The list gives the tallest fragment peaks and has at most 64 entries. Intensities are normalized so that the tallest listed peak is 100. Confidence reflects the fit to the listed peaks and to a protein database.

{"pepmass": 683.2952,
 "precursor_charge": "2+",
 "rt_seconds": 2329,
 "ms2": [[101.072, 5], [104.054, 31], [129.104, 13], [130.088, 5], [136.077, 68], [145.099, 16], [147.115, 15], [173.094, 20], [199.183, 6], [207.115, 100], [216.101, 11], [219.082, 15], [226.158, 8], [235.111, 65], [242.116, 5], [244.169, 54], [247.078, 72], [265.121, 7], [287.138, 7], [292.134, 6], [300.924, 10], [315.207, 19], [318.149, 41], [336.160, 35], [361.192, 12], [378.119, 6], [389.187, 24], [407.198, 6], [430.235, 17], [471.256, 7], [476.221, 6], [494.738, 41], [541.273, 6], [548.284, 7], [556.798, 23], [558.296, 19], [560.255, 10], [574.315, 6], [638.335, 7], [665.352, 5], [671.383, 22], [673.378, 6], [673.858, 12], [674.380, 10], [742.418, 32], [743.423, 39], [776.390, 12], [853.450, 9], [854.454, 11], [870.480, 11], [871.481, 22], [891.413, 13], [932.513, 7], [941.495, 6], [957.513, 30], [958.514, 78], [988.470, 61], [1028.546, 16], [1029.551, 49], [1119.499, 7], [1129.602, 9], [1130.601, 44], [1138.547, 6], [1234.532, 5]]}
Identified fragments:
247.078: b2
988.470: y9
494.738: y9 2+
104.054: imm M
219.082: a2
147.115: y1
891.413: y8
129.104: y1-H2O
776.390: y7
560.255: y10 2+
1119.499: y10
378.119: b3
130.088: y1-NH3
1234.532: y11
Sequence: MDMPDSDENLAK (prob. 0.99)
PTMs: none
Calculated mass: 1364.5588 Da
Precursor mass error: +12.5 ppm
Matched intensity: 23%
Bond coverage: 6 of 11
Precursor neutral mass: 1364.576 Da
Order not fixed by the main ion series: S6-A11

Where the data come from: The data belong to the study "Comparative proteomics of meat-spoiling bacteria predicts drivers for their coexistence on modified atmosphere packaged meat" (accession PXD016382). Conditions of this sample: material: bacterial cells; medium: meat simulation medium; time: exponential growth phase. Peptides were generated by digestion with trypsin. These are HCD spectra acquired on Q Exactive HF-X.